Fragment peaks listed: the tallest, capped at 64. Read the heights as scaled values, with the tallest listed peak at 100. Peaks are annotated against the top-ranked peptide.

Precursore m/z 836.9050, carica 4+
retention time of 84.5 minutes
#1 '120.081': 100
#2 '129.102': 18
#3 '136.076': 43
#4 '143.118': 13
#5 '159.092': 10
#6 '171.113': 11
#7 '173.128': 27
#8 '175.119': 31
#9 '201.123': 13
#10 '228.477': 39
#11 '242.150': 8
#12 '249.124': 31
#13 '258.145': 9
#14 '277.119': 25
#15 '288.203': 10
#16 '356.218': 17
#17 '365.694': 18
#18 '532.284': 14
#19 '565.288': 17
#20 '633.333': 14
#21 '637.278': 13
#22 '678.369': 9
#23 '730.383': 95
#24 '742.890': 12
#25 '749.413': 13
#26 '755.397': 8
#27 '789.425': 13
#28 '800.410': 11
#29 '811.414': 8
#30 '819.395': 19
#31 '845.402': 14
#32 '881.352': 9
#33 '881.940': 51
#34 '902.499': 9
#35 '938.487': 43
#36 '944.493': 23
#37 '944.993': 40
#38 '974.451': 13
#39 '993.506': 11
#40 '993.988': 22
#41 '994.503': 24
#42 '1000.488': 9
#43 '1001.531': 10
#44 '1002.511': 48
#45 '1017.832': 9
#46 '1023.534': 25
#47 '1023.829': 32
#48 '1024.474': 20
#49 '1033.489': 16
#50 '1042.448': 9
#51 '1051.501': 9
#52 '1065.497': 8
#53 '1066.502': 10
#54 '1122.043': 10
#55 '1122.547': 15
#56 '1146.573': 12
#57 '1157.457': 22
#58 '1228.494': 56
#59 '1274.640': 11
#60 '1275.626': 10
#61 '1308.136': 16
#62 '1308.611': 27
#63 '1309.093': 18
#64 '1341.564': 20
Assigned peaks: 120.081 -> Imm-F, 730.383 -> y7, 1228.494 -> b10, 881.940 -> y15 2+, 1002.511 -> y17 2+, 938.487 -> y16 2+, 136.076 -> Imm-Y, 249.124 -> a2, 175.119 -> y1, 277.119 -> b2, 1157.457 -> b9, 993.988 -> y17-NH3 2+, 1341.564 -> b11, 365.694 -> y7 2+, 1122.547 -> b18 2+ isotope, 845.402 -> y8, 633.333 -> y6, 532.284 -> y5, 974.451 -> y9, 742.890 -> y13 2+, 800.410 -> y14 2+, 993.506 -> y17-H2O 2+, 1122.043 -> b18 2+, 1066.502 -> y27 3+, 1065.497 -> b17 2+, 242.150 -> int. IQ
Likeliest peptide: FEAMERYDDAIQLYDRILQEDPTNTAAR, 0.99
Theoretical neutral mass: 3343.5779 Da
Bond coverage: 17 of 27
Protein match: ER membrane protein complex subunit 2 (EMC2, Q15006)
Taxon: Homo sapiens
Neutral mass: 3343.591 Da

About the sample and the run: The sample is from Homo sapiens. Sample details: strain: HEK-293T; material: nuclear extract; extract: mNeonGreen-Trap immunoprecipitation. Proteolytic enzyme: trypsin. Instrument: Orbitrap Exploris 480, HCD.